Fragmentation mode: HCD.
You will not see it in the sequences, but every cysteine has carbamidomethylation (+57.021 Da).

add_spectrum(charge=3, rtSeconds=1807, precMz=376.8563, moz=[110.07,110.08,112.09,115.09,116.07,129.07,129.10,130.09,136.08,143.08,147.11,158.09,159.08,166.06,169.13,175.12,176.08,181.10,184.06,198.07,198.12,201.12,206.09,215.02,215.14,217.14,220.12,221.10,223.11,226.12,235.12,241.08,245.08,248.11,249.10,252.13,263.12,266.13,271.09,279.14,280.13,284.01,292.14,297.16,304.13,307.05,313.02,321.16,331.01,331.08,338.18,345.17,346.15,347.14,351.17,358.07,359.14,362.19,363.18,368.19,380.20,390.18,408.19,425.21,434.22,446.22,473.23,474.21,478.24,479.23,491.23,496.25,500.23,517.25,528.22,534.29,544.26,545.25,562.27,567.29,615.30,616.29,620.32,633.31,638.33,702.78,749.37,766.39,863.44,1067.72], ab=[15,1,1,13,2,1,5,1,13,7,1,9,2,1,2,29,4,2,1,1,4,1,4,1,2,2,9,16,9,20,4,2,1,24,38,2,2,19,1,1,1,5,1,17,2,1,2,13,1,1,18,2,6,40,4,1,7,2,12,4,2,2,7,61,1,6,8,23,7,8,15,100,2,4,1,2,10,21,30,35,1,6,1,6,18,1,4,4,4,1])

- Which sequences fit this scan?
  QHPQAAASYR (0.99)

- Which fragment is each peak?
  - y1, 175.12
- y2, 338.18
- y3, 425.21
- y4, 496.25
- y5, 567.29
- y6, 638.33
- y7, 766.39
- y8, 863.44
- b2, 266.13
- b3, 363.18
- b4, 491.23
- b5, 562.27
- b6, 633.31
- y1-NH3, 158.09
- y2-NH3, 321.16
- y3-NH3, 408.19
- y4-H2O, 478.24
- y4-NH3, 479.23
- b2-H2O, 248.11
- b2-NH3, 249.10
- b3-H2O, 345.17
- b3-NH3, 346.15
- b4-H2O, 473.23
- b4-NH3, 474.21
- b5-H2O, 544.26
- b5-NH3, 545.25
- b6-H2O, 615.30
- b6-NH3, 616.29
- internal-AA-CO, 115.09
- internal-AA, 143.08
- internal-AS, 159.08
- internal-PQ-CO, 198.12
- internal-PQ, 226.12
- internal-HP, 235.12
- internal-PQA, 297.16
- internal-PQAA, 368.19
- internal-HPQA, 434.22
- imm. H, 110.07
- imm. R-NH3, 112.09
- imm. Y, 136.08